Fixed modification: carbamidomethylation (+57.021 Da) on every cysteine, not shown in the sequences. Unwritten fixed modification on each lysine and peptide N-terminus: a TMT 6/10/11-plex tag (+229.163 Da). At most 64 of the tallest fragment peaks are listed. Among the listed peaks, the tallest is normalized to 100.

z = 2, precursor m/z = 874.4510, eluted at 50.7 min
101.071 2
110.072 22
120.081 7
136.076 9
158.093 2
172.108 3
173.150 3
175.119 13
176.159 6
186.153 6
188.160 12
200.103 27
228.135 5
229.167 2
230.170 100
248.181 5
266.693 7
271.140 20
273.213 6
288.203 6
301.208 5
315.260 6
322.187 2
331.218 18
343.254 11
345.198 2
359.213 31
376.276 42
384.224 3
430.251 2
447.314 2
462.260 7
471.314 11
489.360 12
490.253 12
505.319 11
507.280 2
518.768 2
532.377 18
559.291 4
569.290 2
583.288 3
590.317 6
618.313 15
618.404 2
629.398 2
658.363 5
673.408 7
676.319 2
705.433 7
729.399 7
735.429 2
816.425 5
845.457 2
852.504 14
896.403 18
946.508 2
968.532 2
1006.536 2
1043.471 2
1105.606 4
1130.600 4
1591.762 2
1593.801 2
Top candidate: EMQYDFSLEK
Posterior probability: 99%
Formula: C73[13C]8H124N14[15N]2O24S
Calculated monoisotopic mass: 1746.8904 Da
Mass error: -1.7 ppm
Share of listed intensity explained: 52%
Bond coverage: 8 of 9
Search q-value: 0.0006
From protein: Ubiquitin-associated protein 1 (Ubap1, Q8BH48)
Protein positions: 51-60
Residues the ladder does not order: Y4-D5
Assignments: 101.071 [Q immonium], 120.081 [F immonium], 136.076 [Y immonium], 230.170 [cleaved tag], 331.218 [a1], 359.213 [b1], 376.276 [y1], 462.260 [a2], 490.253 [b2], 505.319 [y2], 590.317 [a3], 618.313 [b3], 618.404 [y3], 705.433 [y4], 852.504 [y5], 896.403 [b5], 1043.471 [b6], 1130.600 [y7]

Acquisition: The sample derives from Mus musculus. The sample: strain: C57BL/6 background; material: tibialis anterior muscle; health: mixed: healthy and Duchenne muscular dystrophy models; time: 16 weeks of age; multiplexed genotypes: wild type, mdx, mdx52 (3 mice each); fraction: IEF fraction 23. Proteins were subjected to digestion with trypsin. Data were collected with HCD fragmentation on Q Exactive.